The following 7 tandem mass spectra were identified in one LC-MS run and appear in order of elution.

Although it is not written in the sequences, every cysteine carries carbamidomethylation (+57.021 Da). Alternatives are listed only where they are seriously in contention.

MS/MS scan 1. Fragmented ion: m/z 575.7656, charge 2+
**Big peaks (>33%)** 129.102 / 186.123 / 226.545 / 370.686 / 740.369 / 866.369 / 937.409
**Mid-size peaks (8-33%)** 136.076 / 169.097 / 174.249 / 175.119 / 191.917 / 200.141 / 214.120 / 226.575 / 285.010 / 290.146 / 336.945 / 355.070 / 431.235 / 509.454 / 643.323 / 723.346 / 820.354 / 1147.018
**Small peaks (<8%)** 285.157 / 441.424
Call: NVAGGGGGGYGER, 0.90
Elemental formula: C46H71N17O18
Calculated monoisotopic mass: 1149.5163 Da
Source protein: Het-C-domain-containing protein (FOMPIDRAFT_1036725, S8FGR3)
Neutral mass: 1149.517 Da
Labelled peaks:
m/z 937.409: y11
m/z 186.123: a2
m/z 866.369: y10
m/z 214.120: b2
m/z 175.119: y1
m/z 136.076: Y immonium
m/z 285.157: b3

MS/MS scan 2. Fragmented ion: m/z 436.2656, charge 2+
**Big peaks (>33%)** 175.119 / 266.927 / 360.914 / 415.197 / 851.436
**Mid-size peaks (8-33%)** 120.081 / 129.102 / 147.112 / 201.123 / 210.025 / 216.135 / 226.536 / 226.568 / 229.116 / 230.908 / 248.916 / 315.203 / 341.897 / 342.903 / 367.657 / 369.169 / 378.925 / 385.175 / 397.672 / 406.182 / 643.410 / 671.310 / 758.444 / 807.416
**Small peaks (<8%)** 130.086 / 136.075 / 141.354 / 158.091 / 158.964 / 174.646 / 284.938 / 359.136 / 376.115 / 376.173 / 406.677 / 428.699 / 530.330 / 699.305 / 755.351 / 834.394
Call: IDLSKPAK, 0.90
Elemental formula: C39H70N10O12
Calculated monoisotopic mass: 870.5175 Da
Neutral mass: 870.517 Da
Labelled peaks:
m/z 315.203: y3
m/z 758.444: y7
m/z 129.102: y1-H2O
m/z 201.123: a2
m/z 229.116: b2
m/z 643.410: y6
m/z 147.112: y1
m/z 530.330: y5
m/z 130.086: y1-NH3

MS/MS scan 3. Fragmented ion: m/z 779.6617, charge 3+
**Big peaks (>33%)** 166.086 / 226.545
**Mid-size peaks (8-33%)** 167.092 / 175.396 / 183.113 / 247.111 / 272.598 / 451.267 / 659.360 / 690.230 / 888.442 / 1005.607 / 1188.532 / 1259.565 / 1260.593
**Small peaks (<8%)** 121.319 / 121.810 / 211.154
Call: VM[+15.9949]ESGDEDAQADANNDHAYLR, 0.90
Elemental formula: C93H141N29O40S
Calculated monoisotopic mass: 2335.9611 Da
Source protein: Uncharacterized protein (FOMPIDRAFT_40340, S8FMG0)
Neutral mass: 2335.963 Da
Labelled peaks:
m/z 1259.565: y11
m/z 247.111: b2
m/z 659.360: y5
m/z 451.267: y3
m/z 1188.532: y10
m/z 888.442: y7
m/z 183.113: b2-CH4SO

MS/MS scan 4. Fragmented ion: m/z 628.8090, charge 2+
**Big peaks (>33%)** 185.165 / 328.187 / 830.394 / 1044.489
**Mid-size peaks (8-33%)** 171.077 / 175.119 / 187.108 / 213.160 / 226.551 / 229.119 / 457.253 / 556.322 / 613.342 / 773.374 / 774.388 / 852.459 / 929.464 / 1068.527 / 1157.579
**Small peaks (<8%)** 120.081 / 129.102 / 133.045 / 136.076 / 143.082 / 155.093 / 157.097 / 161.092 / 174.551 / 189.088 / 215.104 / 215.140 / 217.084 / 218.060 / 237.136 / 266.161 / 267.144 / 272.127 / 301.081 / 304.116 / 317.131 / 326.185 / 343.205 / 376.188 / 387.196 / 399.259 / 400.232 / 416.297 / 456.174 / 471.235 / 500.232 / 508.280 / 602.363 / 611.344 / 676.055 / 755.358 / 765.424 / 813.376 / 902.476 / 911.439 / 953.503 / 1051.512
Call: STDTSYTNLVR, 0.90
Elemental formula: C52H85N15O21
Calculated monoisotopic mass: 1255.6044 Da
Neutral mass: 1255.603 Da
Labelled peaks:
m/z 175.119: y1
m/z 852.459: y7
m/z 1068.527: y9
m/z 171.077: b2-H2O
m/z 953.503: y8
m/z 189.088: b2
m/z 765.424: y6
m/z 602.363: y5
m/z 161.092: a2
m/z 304.116: b3
m/z 1051.512: y9-NH3
m/z 136.076: Y immonium
Likely interfering peptide: VLDVGCGVGGPAR, 2+, precursor 628.82. Ions: b2 213.160, b3 328.187, y4 400.232, y5 457.253, y6 556.322, y7 613.342, y8 773.374, y9 830.394, y10 929.464, y11 1044.489, y12 1157.579

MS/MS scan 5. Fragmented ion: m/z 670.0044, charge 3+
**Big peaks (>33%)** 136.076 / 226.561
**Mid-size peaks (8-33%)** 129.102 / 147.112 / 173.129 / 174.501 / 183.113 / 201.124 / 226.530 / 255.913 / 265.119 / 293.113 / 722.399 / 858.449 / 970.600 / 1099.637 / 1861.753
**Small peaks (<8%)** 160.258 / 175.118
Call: YESGGASEQEAGIKDLVVR, 0.90
Elemental formula: C85H138N24O32
Calculated monoisotopic mass: 2006.9909 Da
Source protein: Mannose-6-phosphate isomerase (FOMPIDRAFT_1027596, S8EI95)
Neutral mass: 2006.991 Da
Labelled peaks:
m/z 136.076: Y immonium
m/z 265.119: a2
m/z 858.449: y17++
m/z 970.600: y9
m/z 722.399: y13++
m/z 293.113: b2
m/z 1099.637: y10
m/z 175.118: y1

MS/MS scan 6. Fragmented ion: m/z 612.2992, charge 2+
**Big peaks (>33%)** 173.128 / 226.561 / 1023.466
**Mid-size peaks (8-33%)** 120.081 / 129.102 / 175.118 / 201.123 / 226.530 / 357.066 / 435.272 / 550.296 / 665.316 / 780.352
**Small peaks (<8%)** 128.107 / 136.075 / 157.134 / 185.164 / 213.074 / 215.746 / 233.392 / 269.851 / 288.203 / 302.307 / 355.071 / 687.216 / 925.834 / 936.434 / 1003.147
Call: TVSGVDDDFIR, 0.99
Elemental formula: C52H82N14O20
Calculated monoisotopic mass: 1222.5830 Da
Source protein: Cytochrome P450 (FOMPIDRAFT_85043, S8FI31)
Neutral mass: 1222.584 Da
Labelled peaks:
m/z 173.128: a2
m/z 1023.466: y9
m/z 175.118: y1
m/z 201.123: b2
m/z 780.352: y6
m/z 435.272: y3
m/z 120.081: F immonium
m/z 550.296: y4
m/z 665.316: y5
m/z 936.434: y8
m/z 288.203: y2

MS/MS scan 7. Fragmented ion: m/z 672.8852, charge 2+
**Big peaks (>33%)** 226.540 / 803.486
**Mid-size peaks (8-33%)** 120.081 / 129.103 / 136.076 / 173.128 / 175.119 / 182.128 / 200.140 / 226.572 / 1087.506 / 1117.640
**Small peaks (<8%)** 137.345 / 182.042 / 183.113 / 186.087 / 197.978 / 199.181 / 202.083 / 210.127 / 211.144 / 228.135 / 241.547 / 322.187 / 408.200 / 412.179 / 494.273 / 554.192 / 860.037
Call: QVSNLPIVFTAR, 0.90
Elemental formula: C61H101N17O17
Calculated monoisotopic mass: 1343.7561 Da
Source protein: Pentafunctional AROM polypeptide (FOMPIDRAFT_67286, S8DNY5)
Neutral mass: 1343.756 Da
Labelled peaks:
m/z 803.486: y7
m/z 1117.640: y10
m/z 120.081: F immonium
m/z 200.140: a2
m/z 175.119: y1
m/z 494.273: y4
m/z 210.127: b2-H2O
m/z 228.135: b2

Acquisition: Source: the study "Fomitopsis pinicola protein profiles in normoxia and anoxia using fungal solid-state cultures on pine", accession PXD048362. Biological source: Fomitopsis pinicola. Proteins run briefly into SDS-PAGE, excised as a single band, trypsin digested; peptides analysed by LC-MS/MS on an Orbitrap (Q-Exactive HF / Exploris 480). Digestion: trypsin. What were the spectra measured on? Orbitrap Exploris 480.